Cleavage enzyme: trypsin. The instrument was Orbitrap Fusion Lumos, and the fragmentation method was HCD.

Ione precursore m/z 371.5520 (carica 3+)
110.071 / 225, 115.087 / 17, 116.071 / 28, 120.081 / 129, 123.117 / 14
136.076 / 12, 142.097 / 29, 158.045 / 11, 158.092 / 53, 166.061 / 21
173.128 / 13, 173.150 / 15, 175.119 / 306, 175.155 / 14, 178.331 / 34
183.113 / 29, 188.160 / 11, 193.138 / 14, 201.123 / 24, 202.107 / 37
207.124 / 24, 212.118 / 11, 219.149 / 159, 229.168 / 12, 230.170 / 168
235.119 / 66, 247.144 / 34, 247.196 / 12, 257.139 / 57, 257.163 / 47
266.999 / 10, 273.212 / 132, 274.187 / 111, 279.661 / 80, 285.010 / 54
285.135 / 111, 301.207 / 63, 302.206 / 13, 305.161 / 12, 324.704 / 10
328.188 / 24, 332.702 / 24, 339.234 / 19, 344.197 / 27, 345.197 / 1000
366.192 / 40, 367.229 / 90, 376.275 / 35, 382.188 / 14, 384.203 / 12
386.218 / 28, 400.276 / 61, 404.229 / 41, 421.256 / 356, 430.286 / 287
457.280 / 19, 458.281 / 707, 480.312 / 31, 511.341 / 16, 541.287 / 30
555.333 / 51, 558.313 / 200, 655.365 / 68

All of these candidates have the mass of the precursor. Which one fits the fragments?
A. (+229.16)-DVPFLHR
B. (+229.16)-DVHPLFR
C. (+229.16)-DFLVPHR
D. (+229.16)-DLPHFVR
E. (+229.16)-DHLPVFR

D fits best. Matched ions (b and y): 2 for A, 2 for B, 2 for C, 10 for D and 3 for E.

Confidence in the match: 0.99
Ions assigned:
y1 175.119
y2 274.187
y3 421.256
y4 558.313
y4^2+ 279.661
y5 655.365
y5^2+ 328.188
b1 345.197
b2 458.281
b3 555.333
y1-NH3 158.092
y2-NH3 257.163
y3-NH3 404.229
y4-NH3 541.287
a2 430.286
internal-PH-CO 207.124
internal-FV-CO 219.149
internal-PH 235.119
internal-FV 247.144
internal-HF-CO 257.139
internal-HF 285.135
internal-PHF 382.188
internal-HFV 384.203
immonium H 110.071
immonium F 120.081
cleaved tag 230.170